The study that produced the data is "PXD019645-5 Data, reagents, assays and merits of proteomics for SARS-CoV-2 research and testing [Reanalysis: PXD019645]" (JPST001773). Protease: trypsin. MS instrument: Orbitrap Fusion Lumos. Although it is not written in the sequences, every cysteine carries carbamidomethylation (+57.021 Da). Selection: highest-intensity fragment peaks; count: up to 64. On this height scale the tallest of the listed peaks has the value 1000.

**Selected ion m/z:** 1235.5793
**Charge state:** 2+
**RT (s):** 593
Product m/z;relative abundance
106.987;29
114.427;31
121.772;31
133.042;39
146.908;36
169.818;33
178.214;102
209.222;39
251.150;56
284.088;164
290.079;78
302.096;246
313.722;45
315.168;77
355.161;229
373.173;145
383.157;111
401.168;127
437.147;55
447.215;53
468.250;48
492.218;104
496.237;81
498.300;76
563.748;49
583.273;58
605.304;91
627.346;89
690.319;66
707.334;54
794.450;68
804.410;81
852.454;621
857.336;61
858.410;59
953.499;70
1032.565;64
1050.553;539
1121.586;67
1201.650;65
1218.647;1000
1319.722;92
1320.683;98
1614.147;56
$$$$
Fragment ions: {"498.300": "y4", "627.346": "y5", "852.454": "y7", "953.499": "y8", "1050.553": "y9", "1121.586": "y10", "1218.647": "y11", "302.096": "b3", "401.168": "b4", "1032.565": "y9-H2O", "284.088": "b3-H2O", "383.157": "b4-H2O", "496.237": "b5-H2O", "583.273": "b6-H2O", "857.336": "b8-H2O", "373.173": "a4", "251.150": "internal HL", "290.079": "internal CE", "355.161": "internal PQE", "437.147": "internal CEF", "492.218": "internal PQEH", "605.304": "internal PQEHL", "690.319": "internal PTPQEH", "133.042": "imm(C(cam))"}
Proposed sequence: EGDVLSNCEFTPAPTPQEHLTK 0.90
Chemical formula: C106H164N28O38S | Theoretical neutral mass: 2469.1482 Da | Intensity explained: 79% | Cleavages seen: 9 of 21 | Neutral mass: 2469.144 Da